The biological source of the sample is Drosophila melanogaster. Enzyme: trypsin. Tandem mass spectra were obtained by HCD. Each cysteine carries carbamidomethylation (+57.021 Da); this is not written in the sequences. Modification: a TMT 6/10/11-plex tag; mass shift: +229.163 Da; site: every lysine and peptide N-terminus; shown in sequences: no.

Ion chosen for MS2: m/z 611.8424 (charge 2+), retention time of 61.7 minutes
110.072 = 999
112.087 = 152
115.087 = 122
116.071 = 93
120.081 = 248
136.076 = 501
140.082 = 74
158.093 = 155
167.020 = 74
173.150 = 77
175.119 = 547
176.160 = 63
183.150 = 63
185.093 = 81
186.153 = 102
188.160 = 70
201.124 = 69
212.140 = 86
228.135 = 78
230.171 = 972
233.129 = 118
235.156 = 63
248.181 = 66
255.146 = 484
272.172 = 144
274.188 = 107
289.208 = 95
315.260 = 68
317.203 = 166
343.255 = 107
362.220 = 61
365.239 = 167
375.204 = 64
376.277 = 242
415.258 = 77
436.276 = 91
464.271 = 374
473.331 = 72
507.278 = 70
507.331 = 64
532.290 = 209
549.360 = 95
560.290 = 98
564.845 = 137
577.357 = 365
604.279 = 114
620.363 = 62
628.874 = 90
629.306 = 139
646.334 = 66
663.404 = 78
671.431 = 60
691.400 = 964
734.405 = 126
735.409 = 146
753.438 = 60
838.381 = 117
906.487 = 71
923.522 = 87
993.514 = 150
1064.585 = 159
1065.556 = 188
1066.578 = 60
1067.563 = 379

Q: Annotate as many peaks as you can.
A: y1 175.119 | y2 272.172 | y4 532.290 | y5 646.334 | y7 906.487 | b1 317.203 | b2 464.271 | b3 577.357 | b4 691.400 | y1-NH3 158.093 | y2-NH3 255.146 | y5-NH3 629.306 | a1 289.208 | a2 436.276 | a3 549.360 | a4 663.404 | int. IN 228.135 | int. FIN 375.204 | immonium R-NH3 112.087 | immonium F 120.081 | immonium Y 136.076 | whole tag 230.171

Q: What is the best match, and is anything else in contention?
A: SFINPYPR
Confidence: 99%

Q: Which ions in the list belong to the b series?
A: b1, b2, b3 and b4.